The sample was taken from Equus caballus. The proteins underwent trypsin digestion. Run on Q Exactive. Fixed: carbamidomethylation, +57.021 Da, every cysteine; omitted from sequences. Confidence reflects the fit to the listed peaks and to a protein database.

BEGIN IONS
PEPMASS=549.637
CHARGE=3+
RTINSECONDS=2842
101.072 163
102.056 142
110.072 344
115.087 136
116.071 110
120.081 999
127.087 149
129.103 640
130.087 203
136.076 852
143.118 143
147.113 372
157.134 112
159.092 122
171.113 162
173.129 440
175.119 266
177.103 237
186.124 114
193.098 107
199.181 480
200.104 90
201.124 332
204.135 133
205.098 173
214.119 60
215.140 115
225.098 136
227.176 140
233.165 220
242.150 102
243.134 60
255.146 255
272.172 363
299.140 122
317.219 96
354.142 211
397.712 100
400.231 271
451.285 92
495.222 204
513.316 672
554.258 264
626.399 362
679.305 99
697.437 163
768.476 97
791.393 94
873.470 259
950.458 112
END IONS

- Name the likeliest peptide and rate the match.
  1. TVSHEPLDAALLQPR 99%

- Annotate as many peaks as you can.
  101.072 (imm. Q) | 102.056 (imm. E) | 110.072 (imm. H) | 173.129 (a2) | 175.119 (y1) | 201.124 (b2) | 255.146 (y2-NH3) | 272.172 (y2) | 354.142 (int SHE) | 400.231 (y3) | 513.316 (y4) | 554.258 (b5) | 626.399 (y5) | 697.437 (y6) | 768.476 (y7) | 950.458 (b9)

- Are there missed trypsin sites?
  The peptide contains none.